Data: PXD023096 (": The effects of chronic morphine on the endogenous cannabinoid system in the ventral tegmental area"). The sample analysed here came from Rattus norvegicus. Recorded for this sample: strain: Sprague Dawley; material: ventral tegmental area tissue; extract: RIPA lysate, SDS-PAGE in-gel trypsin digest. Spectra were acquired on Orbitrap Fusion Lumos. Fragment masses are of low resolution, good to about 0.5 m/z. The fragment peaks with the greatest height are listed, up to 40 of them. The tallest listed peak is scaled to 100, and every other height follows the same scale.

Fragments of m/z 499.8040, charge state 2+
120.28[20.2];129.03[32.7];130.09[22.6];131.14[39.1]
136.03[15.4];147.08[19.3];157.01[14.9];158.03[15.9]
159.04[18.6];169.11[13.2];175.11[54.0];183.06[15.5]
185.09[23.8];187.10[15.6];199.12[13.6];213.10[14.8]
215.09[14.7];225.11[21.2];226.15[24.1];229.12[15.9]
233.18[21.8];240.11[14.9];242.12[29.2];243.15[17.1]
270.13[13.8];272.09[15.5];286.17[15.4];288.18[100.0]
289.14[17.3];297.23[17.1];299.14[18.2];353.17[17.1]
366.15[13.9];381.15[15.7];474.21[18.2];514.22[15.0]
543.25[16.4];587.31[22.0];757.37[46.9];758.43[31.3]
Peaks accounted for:
y1 +R: 175.11
y2 +I: 288.18
y4 +AD: 474.21
y5 +L: 587.31
b2 +QK[Acetyl]: 299.14
y1-H2O: 157.01
y1-NH3: 158.03
y2-H2O: 270.13
Proposed peptide: QK[Acetyl]ILADIR
Match probability: 0.85
Alternatives: [Acetyl]-QKILADIR 0.15
Same sequence; the site is what is uncertain.
Modifications: acetylation on K2
Theoretical neutral mass: 997.5920 Da
Error: +1.4 ppm
Bonds covered: 5 of 7
Protein: Protein FAM161A (Fam161a, Q6AY14)
Order taken from the database: Q1-K2, A5-D6